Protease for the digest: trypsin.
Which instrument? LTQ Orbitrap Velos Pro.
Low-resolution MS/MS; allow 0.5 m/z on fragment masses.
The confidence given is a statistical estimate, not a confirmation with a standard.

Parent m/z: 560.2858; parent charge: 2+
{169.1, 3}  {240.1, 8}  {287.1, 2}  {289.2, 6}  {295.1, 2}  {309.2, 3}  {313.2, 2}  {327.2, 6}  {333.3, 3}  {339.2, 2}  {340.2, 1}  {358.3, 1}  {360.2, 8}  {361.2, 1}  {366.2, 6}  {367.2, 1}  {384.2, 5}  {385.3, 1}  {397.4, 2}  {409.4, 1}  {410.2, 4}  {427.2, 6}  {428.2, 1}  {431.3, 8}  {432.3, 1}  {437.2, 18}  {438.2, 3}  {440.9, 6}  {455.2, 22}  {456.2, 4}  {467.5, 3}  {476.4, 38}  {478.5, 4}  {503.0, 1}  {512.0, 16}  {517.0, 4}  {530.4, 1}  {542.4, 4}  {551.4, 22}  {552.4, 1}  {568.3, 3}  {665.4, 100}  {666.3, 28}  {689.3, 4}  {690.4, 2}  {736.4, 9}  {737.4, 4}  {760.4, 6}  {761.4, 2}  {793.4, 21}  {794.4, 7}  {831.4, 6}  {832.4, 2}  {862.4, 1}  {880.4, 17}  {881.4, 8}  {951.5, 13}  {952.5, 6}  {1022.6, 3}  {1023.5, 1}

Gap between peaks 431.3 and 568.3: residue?
The gap equals 137.0 and corresponds to histidine (H), which has a residue mass of 137.1.

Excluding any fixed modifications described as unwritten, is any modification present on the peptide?
No, none.

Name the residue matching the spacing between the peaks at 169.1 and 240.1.
Gap 71.0: alanine (A), residue mass 71.0.

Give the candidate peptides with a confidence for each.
{"PAASGAPHAAGGR": 0.99}

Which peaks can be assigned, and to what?
  289.2 y3
  360.2 y4
  431.3 y5
  568.3 y6
  665.4 y7
  333.3 y7^2
  736.4 y8
  793.4 y9
  880.4 y10
  440.9 y10^2
  951.5 y11
  476.4 y11^2
  1022.6 y12
  512.0 y12^2
  169.1 b2
  240.1 b3
  327.2 b4
  384.2 b5
  455.2 b6
  689.3 b8
  760.4 b9
  831.4 b10
  309.2 b4-H2O
  366.2 b5-H2O
  437.2 b6-H2O
  427.2 a6
  551.4 precursor-H2O^2
  361.2 y4+i
  367.2 b5-H2O+i
  385.3 b5+i
  432.3 y5+i
  456.2 b6+i
  666.3 y7+i
  690.4 b8+i
  737.4 y8+i
  761.4 b9+i
  794.4 y9+i
  832.4 b10+i
  881.4 y10+i
  952.5 y11+i
  1023.5 y12+i

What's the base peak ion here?
The peak at m/z 665.4 is the ion y7, which here means the last 7 residues (PHAAGGR), charge 1+.

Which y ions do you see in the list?
y3, y4, y5, y6, y7, y8, y9, y10, y11 and y12.

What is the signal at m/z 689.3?
At m/z 689.3: b8, corresponding to the first 8 residues (PAASGAPH), charge 1+.